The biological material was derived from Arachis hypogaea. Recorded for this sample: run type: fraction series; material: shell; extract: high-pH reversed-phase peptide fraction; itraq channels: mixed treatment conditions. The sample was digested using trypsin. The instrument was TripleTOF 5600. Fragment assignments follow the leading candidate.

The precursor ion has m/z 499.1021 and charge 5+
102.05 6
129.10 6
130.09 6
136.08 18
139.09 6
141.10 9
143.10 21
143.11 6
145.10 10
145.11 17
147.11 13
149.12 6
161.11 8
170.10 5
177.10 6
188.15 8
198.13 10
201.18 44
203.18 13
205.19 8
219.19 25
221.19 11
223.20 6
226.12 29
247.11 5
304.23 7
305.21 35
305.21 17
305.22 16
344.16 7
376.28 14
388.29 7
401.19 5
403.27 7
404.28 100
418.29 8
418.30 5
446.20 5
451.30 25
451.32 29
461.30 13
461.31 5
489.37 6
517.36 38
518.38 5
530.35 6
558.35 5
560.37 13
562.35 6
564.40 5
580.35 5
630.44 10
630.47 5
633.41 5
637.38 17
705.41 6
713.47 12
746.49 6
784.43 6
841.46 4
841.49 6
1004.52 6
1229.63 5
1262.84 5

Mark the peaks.
451.32 y1 +K[+304.2054]; 580.35 y2 +E; 637.38 y3 +G; 784.43 y4 +F; 841.46 y5 +G; 1004.52 y6 +Y; 1229.63 y8 +PQ; 404.28 b1 +[+304.2054]-V; 517.36 b2 +I; 630.44 b3 +L; 1262.84 b6 +TVK[+304.2054]; 562.35 y2-H2O; 713.47 b4-H2O; 376.28 a1; 489.37 a2; 446.20 int(PQYG); 633.41 int(TVK[+304.2054]); 746.49 int(LTVK[+304.2054]); 102.05 imm E; 136.08 imm Y; 305.21 cleaved tag

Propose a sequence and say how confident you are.
[+304.2054]-VILTVK[+304.2054]PQYGFGEK[+304.2054] (confident)